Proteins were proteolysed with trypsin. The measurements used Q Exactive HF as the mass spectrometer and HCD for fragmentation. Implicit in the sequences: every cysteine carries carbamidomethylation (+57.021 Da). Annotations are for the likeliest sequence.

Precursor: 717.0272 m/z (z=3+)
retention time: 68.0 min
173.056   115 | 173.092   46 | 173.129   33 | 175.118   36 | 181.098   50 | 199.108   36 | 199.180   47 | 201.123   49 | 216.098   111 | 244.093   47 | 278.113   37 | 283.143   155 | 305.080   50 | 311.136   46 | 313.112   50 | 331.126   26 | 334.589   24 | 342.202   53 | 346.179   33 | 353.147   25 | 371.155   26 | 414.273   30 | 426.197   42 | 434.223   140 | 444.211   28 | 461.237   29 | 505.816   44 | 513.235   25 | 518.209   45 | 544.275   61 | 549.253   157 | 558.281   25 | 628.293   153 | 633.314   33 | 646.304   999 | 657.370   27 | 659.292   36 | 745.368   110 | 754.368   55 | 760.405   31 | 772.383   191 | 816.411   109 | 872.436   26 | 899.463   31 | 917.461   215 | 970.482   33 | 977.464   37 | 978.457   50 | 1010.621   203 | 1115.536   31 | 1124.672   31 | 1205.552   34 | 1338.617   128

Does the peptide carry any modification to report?
Yes, the peptide is modified: deamidation on N17.

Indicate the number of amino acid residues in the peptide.
Its length is 21 residues.

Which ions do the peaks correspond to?
b2 = 173.056 | internal TA = 173.092 | internal SL-28 = 173.129 | internal PT-18 = 181.098 | internal PT = 199.108 | internal SL = 201.123 | a3 = 216.098 | b3 = 244.093 | b4-18 = 313.112 | b4 = 331.126 | internal PN(+0.98)GT = 371.155 | b5-18 = 426.197 | y4 = 434.223 | b5 = 444.211 | internal PTYV = 461.237 | b6-18 = 513.235 | y5 = 549.253 | y6-18 = 628.293 | y6 = 646.304 | b7 = 659.292 | y7 = 745.368 | b8-18 = 754.368 | b8 = 772.383 | y8 = 816.411 | y9 = 917.461 | b10 = 970.482 | b11-18 = 1115.536

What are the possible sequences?
DGASLSQIPTYVTAVPN(+0.98)GTEK (99%)

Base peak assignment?
The peak at m/z 646.304 is y6: the last 6 residues (PNGTEK), charge 1+.

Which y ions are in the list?
y4, y5, y6, y7, y8 and y9.